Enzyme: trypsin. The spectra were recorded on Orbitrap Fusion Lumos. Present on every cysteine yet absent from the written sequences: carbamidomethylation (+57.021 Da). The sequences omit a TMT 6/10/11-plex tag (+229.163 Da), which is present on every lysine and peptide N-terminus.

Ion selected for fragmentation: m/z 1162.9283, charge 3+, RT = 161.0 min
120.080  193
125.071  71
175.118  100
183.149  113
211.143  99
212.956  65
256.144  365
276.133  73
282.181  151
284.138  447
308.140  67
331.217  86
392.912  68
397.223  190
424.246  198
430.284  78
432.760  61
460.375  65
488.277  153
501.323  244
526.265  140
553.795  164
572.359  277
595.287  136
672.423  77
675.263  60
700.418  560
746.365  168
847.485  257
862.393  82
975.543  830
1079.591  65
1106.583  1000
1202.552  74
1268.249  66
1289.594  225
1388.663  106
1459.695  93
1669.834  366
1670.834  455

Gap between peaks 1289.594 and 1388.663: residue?
Spacing 99.069 -> valine (V), residue mass 99.068.

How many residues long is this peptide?
The peptide is 29 residues long.

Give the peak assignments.
175.118 [y1 +R], 488.277 [y4 +ELA], 746.365 [y6 +EE], 1202.552 [y10], 1289.594 [y11 +S], 1388.663 [y12 +V], 1459.695 [y13 +A], 1669.834 [y15 +PI], 331.217 [b1 +T], 430.284 [b2 +V], 501.323 [b3 +A], 572.359 [b4 +A], 700.418 [b5 +Q], 847.485 [b6 +F], 975.543 [b7 +Q], 1106.583 [b8 +M], 672.423 [a5], 183.149 [int(PI-CO)], 211.143 [int(PI)], 256.144 [int(PW-CO)], 276.133 [int(QF)], 282.181 [int(PIA)], 284.138 [int(PW)], 397.223 [int(PWL)], 526.265 [int(PWLE)], 120.080 [F immonium], 1670.834 [y15 isotope]

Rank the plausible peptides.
{"TVAAQFQMPWLESVPIAVSNNIDEEELAR": "99%"}

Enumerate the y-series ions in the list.
y1, y4, y6, y10, y11, y12, y13 and y15.